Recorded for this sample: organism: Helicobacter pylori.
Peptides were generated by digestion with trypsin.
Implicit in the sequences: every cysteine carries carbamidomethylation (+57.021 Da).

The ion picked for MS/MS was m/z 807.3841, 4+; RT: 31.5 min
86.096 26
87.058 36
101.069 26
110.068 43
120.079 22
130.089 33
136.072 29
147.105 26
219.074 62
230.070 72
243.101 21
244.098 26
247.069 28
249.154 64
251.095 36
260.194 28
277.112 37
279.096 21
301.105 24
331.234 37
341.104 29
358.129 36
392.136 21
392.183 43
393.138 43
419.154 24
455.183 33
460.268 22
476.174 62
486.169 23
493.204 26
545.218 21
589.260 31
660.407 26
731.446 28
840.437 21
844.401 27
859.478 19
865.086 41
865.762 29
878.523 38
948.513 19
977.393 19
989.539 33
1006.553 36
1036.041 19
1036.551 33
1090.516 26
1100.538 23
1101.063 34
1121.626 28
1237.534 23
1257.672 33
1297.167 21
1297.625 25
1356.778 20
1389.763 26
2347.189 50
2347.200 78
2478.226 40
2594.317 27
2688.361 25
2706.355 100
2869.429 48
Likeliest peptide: GANDYIDMFEDTHTLFVHNQFASLEALK
Conf.: confident
Alternatives: nothing close
Formula: C145H212N36O46S
Theoretical neutral mass: 3225.5077 Da
Matched intensity: 51%
Bond coverage: 18 of 27
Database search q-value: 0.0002
Taxon: Helicobacter pylori
Measured neutral mass: 3225.507 Da
Residues the ladder does not order: G1-N3, D11-H13, T14-F16, H18-N19, S23-L24, L27-K28
Matched peaks: 86.096 is L/I immonium, 87.058 is N immonium, 101.069 is a2+, 120.079 is F immonium, 130.089 is y1-NH3+, 243.101 is b3+, 260.194 is y2+, 279.096 is int. DY, 331.234 is y3+, 341.104 is b4-NH3+, 358.129 is b4+, 392.183 is int. DYI, 393.138 is int. NDY, 460.268 is y4+, 493.204 is int. FEDT, 660.407 is y6+, 731.446 is y7+, 859.478 is y15++, 865.086 is y22+++, 878.523 is y8+, 989.539 is y9-NH3+, 1006.553 is y9+, 1036.041 is y18++, 1036.551 is y18++ iso1, 1100.538 is y19++, 1257.672 is y11+, 1297.167 is y22++, 1356.778 is y12+, 2347.189 is y20+, 2478.226 is y21+, 2688.361 is y23-H2O+, 2706.355 is y23+, 2869.429 is y24+